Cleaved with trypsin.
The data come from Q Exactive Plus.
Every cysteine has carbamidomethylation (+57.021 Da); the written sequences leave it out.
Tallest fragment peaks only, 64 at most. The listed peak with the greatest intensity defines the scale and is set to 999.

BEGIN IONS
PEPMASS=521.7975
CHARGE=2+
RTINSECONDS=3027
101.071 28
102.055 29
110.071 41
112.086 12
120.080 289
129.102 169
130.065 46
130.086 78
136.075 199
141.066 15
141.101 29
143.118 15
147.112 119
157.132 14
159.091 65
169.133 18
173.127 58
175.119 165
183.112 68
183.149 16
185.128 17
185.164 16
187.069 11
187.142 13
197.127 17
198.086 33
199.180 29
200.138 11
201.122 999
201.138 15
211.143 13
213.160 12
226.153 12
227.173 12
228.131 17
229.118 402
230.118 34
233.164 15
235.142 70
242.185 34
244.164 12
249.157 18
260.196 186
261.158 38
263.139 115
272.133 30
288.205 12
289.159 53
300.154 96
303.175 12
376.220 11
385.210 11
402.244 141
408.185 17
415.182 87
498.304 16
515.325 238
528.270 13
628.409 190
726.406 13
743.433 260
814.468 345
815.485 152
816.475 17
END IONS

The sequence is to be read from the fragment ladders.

In neutral form, the 2+ precursor at m/z 521.7975 has a mass of 1041.580 Da.

y series | from C-terminus | start H2O + H+ (19.018):
y1 175.119: +156.101 = R
y2 289.159: +114.040 = N
y3 402.244: +113.085 = L/I
y4 515.325: +113.081 = L/I
y5 628.409: +113.084 = L/I
y6 743.433: +115.024 = D
y7 814.468: +71.035 = A
Interval from the last y ion to the full peptide (MH+): 228.12 = a gap that fits D + L/I, or E + V (order open)

Reading from the N-terminal end, the b series starts at a proton (1.007):
b2 229.118: +228.111 = a gap that fits D + L/I, or E + V, or M + P (order open)
b3 300.154: +71.036 = A
b4 415.182: +115.028 = D
b5 528.270: +113.088 = L/I

That gives [228.111 Da]ADLLLNR; these steps do not settle the rest. L stands for leucine or isoleucine, which have the same mass.

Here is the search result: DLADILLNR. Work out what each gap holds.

228.111 Da is DL, whose residues add up to 228.111.
Its calculated mass is 1041.582 Da, and the precursor gives 1041.580.

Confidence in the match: very high
Fragment matches: y1 (175.119), y2 (289.159), y3 (402.244), y4 (515.325), y5 (628.409), y6 (743.433), y7 (814.468), b2 (229.118), b3 (300.154), b4 (415.182), b5 (528.270), y2-NH3 (272.133), y4-NH3 (498.304), y6-NH3 (726.406), a2 (201.122), internal LA-CO (157.132), internal LA (185.128), internal AD (187.069), internal IL-CO (199.180), internal IL (227.173), imm. R-NH3 (112.086)